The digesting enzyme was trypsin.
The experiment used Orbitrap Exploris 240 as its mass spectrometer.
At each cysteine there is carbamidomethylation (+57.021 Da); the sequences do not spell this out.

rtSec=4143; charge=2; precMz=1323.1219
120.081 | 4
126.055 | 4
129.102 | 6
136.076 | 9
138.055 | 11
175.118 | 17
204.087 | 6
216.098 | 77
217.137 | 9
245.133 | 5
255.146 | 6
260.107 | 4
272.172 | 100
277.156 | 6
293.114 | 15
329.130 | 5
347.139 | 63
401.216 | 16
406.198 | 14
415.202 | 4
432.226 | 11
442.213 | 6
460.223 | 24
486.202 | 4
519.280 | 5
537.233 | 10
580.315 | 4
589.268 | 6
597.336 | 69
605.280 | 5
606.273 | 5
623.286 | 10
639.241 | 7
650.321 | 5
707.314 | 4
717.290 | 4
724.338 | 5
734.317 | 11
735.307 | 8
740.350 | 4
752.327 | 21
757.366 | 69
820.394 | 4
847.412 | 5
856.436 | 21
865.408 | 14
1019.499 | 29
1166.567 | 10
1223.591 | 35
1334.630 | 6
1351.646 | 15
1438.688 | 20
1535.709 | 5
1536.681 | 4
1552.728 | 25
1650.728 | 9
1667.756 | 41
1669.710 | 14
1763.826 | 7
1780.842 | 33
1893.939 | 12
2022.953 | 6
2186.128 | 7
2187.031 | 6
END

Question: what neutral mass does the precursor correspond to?
2644.229 Da, i.e. (m/z − 1.00728) × 2.

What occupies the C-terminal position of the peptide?
R (arginine).

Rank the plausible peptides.
SQMIYEIIDNSQGFYVCPVEPR
ID confidence: 99%
Alternative assignments: none found

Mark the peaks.
  175.12 y1+
  272.17 y2+
  401.22 y3+
  597.34 y5+
  757.37 y6+
  856.44 y7+
  1019.50 y8+
  1166.57 y9+
  1223.59 y10+
  1351.65 y11+
  1438.69 y12+
  1552.73 y13+
  1667.76 y14+
  1780.84 y15+
  1893.94 y16+
  2022.95 y17+
  216.10 b2+
  347.14 b3+
  460.22 b4+
  623.29 b5+
  752.33 b6+
  865.41 b7+
  255.15 y2-NH3+
  580.32 y5-NH3+
  1334.63 y11-NH3+
  1535.71 y13-NH3+
  1650.73 y14-NH3+
  1763.83 y15-NH3+
  329.13 b3-H2O+
  442.21 b4-H2O+
  605.28 b5-H2O+
  734.32 b6-H2O+
  735.31 b6-NH3+
  847.41 b7-H2O+
  432.23 a4+
  724.34 a6+
  217.14 int. MI-CO
  245.13 int. MI
  260.11 int. QM
  277.16 int. IY
  293.11 int. YE
  406.20 int. IYE
  486.20 int. CPVE
  519.28 int. IYEI
  120.08 immonium F
  136.08 immonium Y

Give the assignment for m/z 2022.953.
Assignment for m/z 2022.953: y17+, i.e. the last 17 residues (EIIDNSQGFYVCPVEPR), charge 1+.

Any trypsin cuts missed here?
No missed sites.

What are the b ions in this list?
b2, b3, b4, b5, b6 and b7.